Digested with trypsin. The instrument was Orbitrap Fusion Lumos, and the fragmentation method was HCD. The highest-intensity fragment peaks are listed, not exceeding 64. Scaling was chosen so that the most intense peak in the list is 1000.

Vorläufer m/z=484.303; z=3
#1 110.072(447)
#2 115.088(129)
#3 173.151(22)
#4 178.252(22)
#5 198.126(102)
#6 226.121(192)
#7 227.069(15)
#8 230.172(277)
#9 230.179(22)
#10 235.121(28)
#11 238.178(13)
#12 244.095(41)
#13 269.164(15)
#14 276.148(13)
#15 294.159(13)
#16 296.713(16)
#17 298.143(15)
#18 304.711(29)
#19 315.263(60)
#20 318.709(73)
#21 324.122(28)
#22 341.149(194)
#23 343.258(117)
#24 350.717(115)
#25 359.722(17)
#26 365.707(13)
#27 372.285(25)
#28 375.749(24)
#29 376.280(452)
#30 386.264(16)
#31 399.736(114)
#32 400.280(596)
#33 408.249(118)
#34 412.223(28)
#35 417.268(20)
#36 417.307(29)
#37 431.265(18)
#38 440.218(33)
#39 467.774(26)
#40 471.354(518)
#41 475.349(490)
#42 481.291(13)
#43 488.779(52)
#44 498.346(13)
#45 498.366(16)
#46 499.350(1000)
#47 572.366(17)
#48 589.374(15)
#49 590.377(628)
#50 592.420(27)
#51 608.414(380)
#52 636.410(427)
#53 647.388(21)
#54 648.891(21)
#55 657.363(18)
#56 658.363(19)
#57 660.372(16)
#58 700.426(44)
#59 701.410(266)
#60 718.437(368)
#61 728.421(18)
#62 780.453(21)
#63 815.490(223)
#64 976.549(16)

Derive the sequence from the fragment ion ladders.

From precursor m/z 484.303 and charge 3+, the neutral mass comes to 1449.887 Da.

From a start of water plus a proton (19.018), the y ions read from the C-terminal end:
y1 376.280: +357.262 = K(+229.16)
y2 475.349: +99.069 = V
y3 590.377: +115.028 = D
y4 718.437: +128.060 = Q
y5 815.490: +97.053 = P
From the final y ion to the whole peptide (MH+): 635.40 = unidentified residues

Stepping through the b ions from the N-terminus, beginning from a proton (1.007):
b1 343.258: +342.251 = L/I with the terminal +229.16
b2 400.280: +57.022 = G
b3 499.350: +99.070 = V
b4 636.410: +137.060 = H
b? 976.549: +340.139 = unidentified residues
The last b ion falls 456.33 short of MH+ minus water, which corresponds to possibly K(+229.16) + V

The sequence assigned to this spectrum is (+229.16)-LGVHPQDVK(+229.16), and its computed mass is 1449.871 Da. These steps cannot tell L from I.

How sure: very strong, 99%
Fragment matches: 376.280 is y1+ | 475.349 is y2+ | 238.178 is y2++ | 590.377 is y3+ | 718.437 is y4+ | 359.722 is y4++ | 815.490 is y5+ | 408.249 is y5++ | 343.258 is b1+ | 400.280 is b2+ | 499.350 is b3+ | 636.410 is b4+ | 318.709 is b4++ | 431.265 is b6++ | 976.549 is b7+ | 488.779 is b7++ | 572.366 is y3-H2O+ | 700.426 is y4-H2O+ | 701.410 is y4-NH3+ | 350.717 is y4-H2O++ | 399.736 is y5-NH3++ | 467.774 is y6-H2O++ | 315.263 is a1+ | 372.285 is a2+ | 471.354 is a3+ | 608.414 is a4+ | 198.126 is internal PQ-CO | 226.121 is internal PQ | 235.121 is internal HP | 244.095 is internal QD | 294.159 is internal GVH | 341.149 is internal PQD | 440.218 is internal PQDV | 110.072 is imm H | 230.172 is whole tag